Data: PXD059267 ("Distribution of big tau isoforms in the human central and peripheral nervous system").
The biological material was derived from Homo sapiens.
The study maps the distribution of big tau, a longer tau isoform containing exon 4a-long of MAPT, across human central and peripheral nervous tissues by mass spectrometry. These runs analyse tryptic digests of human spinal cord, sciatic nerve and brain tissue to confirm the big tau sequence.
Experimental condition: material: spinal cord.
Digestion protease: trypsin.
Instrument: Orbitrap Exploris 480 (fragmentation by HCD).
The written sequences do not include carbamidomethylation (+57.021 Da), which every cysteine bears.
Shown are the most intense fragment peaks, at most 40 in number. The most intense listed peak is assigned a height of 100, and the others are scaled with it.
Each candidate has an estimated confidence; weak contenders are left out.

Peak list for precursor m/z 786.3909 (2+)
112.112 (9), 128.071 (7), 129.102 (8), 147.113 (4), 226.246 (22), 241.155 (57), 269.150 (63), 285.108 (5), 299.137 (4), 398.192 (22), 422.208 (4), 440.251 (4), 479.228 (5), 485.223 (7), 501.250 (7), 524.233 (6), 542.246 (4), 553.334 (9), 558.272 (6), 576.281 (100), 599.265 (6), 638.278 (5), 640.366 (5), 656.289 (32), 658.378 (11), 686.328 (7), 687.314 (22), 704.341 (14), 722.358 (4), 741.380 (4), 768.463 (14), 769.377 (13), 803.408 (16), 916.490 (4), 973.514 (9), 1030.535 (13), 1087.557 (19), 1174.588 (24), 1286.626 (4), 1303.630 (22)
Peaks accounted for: y_1 147.113 | y_4 422.208 | y_5 479.228 | y_6 576.281 | y_7 704.341 | y_8 803.408 | y_9 916.490 | y_10 973.514 | y_11 1030.535 | y_12 1087.557 | y_13 1174.588 | y_14 1303.630 | b_2 269.150 | b_3 398.192 | b_4 485.223 | b_5 542.246 | b_6 599.265 | b_7 656.289 | b_8 769.377 | y_1-H2O 129.102 | y_6-H2O 558.272 | y_7-H2O 686.328 | y_7-NH3 687.314 | b_5-H2O 524.233 | b_7-H2O 638.278 | a_1 112.112 | a_2 241.155 | a_8 741.380 | internal PGGS 299.137
Match: [+26.0157]-LEESGGGLVQPGGSMK, probability 85%
Modified residues: an acetaldehyde adduct on the N-terminus; Error: +0.7 ppm; Cleavages seen: 12 of 15; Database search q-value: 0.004; Measured neutral mass: 1570.767 Da; Order taken from the database: L1-E2, G13-M15